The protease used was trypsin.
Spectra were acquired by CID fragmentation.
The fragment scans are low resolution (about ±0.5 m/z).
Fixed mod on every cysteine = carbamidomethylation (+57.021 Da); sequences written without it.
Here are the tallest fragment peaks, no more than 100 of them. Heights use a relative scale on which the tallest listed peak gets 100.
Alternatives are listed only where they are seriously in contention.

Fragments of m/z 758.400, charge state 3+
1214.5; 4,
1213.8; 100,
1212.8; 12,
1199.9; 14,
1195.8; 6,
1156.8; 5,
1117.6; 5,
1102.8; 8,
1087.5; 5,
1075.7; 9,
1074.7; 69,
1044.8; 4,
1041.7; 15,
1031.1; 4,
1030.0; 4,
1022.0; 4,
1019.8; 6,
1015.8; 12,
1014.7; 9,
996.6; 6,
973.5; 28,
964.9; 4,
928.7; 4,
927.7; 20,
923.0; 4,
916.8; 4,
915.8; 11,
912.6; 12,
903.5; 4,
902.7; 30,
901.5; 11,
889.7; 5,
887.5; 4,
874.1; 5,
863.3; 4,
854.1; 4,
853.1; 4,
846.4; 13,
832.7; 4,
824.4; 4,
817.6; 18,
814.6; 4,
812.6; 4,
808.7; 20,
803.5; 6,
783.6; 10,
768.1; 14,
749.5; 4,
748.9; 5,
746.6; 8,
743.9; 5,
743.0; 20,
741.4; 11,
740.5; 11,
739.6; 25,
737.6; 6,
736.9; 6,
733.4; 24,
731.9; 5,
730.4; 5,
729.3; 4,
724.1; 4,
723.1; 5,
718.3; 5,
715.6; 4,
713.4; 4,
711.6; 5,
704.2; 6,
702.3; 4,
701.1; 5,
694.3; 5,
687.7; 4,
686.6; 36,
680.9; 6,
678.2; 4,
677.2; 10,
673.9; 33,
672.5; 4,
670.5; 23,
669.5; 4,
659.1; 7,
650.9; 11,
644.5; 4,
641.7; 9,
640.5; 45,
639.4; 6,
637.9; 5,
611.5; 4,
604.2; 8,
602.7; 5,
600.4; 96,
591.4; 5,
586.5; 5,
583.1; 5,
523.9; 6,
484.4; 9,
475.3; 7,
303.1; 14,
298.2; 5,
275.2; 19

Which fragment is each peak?
640.5 y5, 739.6 y6 +V, 902.7 y7 +Y, 973.5 y8 +A, 1102.8 y9 +E, 1199.9 y10 +P, 600.4 y10++, 673.9 y11++ +F, 713.4 b6, 814.6 b7 +T, 927.7 b8 +I, 1074.7 b9 +F, 650.9 b11++ +PE, 686.6 b12++ +A, 768.1 b13++ +Y, 817.6 b14++ +V, 808.7 b14-H2O++, 740.5 y6 isotope, 903.5 y7 isotope, 928.7 b8 isotope, 1075.7 b9 isotope

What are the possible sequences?
LGNYHQTIFPEAYVPFLQK[+8.0142] (prob. 99%)

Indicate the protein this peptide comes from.
Uncharacterized protein (NWMN_2335, A0A0H3KAC0), residues 68 to 86.

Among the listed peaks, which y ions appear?
y5, y6, y7, y8, y9, y10 and y11.